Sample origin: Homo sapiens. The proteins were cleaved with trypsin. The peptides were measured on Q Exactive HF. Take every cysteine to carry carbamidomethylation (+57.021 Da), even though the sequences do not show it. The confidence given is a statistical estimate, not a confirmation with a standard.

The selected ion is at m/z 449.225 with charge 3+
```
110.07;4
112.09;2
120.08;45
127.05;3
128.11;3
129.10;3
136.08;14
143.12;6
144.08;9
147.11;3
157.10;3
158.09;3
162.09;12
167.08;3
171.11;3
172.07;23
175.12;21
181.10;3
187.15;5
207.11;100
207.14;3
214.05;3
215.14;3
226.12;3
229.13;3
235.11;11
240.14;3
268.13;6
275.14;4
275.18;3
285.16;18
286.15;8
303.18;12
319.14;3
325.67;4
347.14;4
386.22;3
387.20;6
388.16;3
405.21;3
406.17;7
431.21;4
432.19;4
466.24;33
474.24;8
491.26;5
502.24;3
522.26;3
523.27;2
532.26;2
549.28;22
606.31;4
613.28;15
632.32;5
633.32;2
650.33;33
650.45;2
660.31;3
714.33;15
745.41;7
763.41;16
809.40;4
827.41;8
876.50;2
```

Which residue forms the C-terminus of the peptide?
R = arginine.

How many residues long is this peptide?
Residue count: 11.

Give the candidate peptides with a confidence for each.
#1 SFNGLLTM[Oxidation]YQR | 99%

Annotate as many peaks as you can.
175.12 y1
303.18 y2
466.24 y3
613.28 y4
714.33 y5
827.41 y6
235.11 b2
406.17 b4
158.09 y1-17
286.15 y2-17
549.28 y4-64
650.33 y5-64
763.41 y6-64
809.40 y6-18
405.21 y6-18^2
876.50 y7-64
388.16 b4-18
502.24 b5-17
207.11 a2
143.12 int(GL-28)
171.11 int(GL)
172.07 int(NG)
187.15 int(LT-28)
215.14 int(LT)
285.16 int(NGL)
319.14 int(FNG)
112.09 Imm-R-17
120.08 Imm-F
136.08 Imm-Y

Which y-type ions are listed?
y1, y2, y3, y4, y5 and y6.